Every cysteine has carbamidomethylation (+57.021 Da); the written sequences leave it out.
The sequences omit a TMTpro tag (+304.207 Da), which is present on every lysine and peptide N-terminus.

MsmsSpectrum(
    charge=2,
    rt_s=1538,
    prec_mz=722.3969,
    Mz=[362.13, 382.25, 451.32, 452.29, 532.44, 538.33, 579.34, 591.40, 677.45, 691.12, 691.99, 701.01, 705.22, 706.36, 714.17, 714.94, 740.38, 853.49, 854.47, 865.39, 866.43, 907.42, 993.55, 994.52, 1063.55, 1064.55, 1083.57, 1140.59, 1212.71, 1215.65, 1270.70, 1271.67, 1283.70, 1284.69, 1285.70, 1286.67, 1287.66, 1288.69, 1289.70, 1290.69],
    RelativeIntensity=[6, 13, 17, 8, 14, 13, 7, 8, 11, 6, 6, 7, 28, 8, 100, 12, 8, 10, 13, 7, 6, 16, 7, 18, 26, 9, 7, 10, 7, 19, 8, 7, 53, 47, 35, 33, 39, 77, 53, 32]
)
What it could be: {"GTQNCQK": "99%"}
Chemical formula: C47[13C]14H104N14[15N]4O19S; Error: -0.3 ppm; Matched intensity: 14%; Cleavages seen: 5 of 6; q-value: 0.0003; Protein match: Protein transport protein sec16 (Sec16a, A0A8I5ZTA3)
Fragment assignments:
* 362.13 = b1
* 451.32 = y1
* 579.34 = y2
* 591.40 = b3
* 677.45 = a4
* 705.22 = b4
* 706.36 = b4 isotope
* 853.49 = y4
* 865.39 = b5
* 993.55 = b6

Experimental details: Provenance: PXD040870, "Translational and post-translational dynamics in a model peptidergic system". The sample was obtained from Rattus norvegicus. Sample details: strain: Sprague Dawley; material: supraoptic nucleus (neuronal cell bodies); group: treatments mixed within TMT plex: control and 48 h water deprivation; fraction: 12. The proteins were cleaved with trypsin. The fragmentation method was CID, and the measurements were made on Orbitrap Fusion Lumos. Low-resolution MS/MS; allow 0.5 m/z on fragment masses.